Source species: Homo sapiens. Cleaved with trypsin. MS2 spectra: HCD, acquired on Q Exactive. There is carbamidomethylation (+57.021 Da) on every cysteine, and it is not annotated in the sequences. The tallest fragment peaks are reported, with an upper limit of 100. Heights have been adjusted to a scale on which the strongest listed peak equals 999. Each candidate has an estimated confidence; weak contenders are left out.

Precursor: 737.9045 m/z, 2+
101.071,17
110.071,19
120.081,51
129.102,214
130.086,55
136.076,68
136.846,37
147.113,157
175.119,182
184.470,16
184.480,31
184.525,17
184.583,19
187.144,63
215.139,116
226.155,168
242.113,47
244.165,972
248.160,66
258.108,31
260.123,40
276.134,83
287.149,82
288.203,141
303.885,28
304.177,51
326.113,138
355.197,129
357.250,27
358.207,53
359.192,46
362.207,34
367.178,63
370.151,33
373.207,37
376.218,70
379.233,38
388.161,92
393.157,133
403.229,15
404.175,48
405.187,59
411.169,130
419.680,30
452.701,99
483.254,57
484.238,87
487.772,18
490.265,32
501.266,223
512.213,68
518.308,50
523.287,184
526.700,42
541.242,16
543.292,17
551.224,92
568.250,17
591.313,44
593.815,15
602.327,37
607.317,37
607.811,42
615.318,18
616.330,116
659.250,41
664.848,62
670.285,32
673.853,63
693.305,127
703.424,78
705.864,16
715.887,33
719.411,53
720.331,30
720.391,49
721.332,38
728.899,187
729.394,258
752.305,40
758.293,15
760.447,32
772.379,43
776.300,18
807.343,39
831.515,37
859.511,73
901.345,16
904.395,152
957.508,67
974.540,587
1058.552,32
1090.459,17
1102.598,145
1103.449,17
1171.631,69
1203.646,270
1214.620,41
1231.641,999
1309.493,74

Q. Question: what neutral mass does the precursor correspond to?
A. From (m/z − 1.00728) × 2 we get 1473.794 Da.

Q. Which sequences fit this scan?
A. FRLTGKGVDQEPK
Conf.: confident

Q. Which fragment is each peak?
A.
ion	m/z
Imm-Q	101.071
Imm-F	120.081
y(1)-H2O	129.102
y(1)-NH3	130.086
y(1)	147.113
internal-LT-CO	187.144
internal-LT	215.139
y(2)-H2O	226.155
y(2)	244.165
internal-QE	258.108
b(2)-NH3	287.149
b(2)	304.177
y(3)-H2O	355.197
y(3)	373.207
y(4)-H2O	483.254
y(4)-NH3	484.238
b(9)^2	487.772
y(4)	501.266
b(4)	518.308
b(10)-NH3^2	543.292
b(11)-H2O^2	607.317
b(11)-NH3^2	607.811
b(11)^2	616.330
b(12)^2	664.848
b(6)	703.424
precursor-H2O^2	728.899
precursor-NH3^2	729.394
b(7)	760.447
y(7)	772.379
a(8)	831.515
b(8)	859.511
y(9)	957.508
b(9)	974.540
y(10)	1058.552
b(10)	1102.598
y(11)	1171.631
a(11)	1203.646
b(11)-NH3	1214.620
b(11)	1231.641

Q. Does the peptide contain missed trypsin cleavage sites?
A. Count: 2. Location: after R2 and K6.

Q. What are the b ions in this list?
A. b2, b4, b6, b7, b8, b9, b10, b11 and b12.

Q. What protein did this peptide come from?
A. Cadherin-13 (CDH13, P55290), residues 173 to 185.